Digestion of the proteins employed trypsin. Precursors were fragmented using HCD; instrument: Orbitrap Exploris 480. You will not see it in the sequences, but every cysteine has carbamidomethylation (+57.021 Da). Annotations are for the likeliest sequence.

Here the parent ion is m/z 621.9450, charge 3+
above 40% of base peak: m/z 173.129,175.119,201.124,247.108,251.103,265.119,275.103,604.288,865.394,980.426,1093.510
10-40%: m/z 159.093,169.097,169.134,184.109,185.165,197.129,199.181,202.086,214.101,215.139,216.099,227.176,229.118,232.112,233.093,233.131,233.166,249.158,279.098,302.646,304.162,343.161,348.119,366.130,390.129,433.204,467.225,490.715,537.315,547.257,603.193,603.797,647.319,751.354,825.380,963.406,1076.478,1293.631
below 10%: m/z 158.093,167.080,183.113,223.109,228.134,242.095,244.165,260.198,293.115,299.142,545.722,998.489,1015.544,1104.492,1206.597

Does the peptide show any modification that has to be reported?
No modifications to list.

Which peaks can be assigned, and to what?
{"175.119": "y(1)", "304.162": "y(2)", "467.225": "y(3)", "604.288": "y(4)", "302.646": "y(4)^2", "751.354": "y(5)", "865.394": "y(6)", "433.204": "y(6)^2", "980.426": "y(7)", "490.715": "y(7)^2", "1093.510": "y(8)", "547.257": "y(8)^2", "1206.597": "y(9)", "603.797": "y(9)^2", "1293.631": "y(10)", "647.319": "y(10)^2", "293.115": "b(2)", "158.093": "y(1)-17", "963.406": "y(7)-17", "1076.478": "y(8)-17", "275.103": "b(2)-18", "390.129": "b(3)-18", "265.119": "a(2)", "173.129": "internal SI-28", "183.113": "internal SI-18", "199.181": "internal II-28", "201.124": "internal SI", "223.109": "internal YS-28", "227.176": "internal II", "229.118": "internal ID", "233.093": "internal YS-18", "251.103": "internal YS", "279.098": "internal YD", "343.161": "internal IDN", "348.119": "internal DYS-18", "366.130": "internal DYS"}

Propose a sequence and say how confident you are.
EYDYSIIDNFHYER
Confidence: 0.99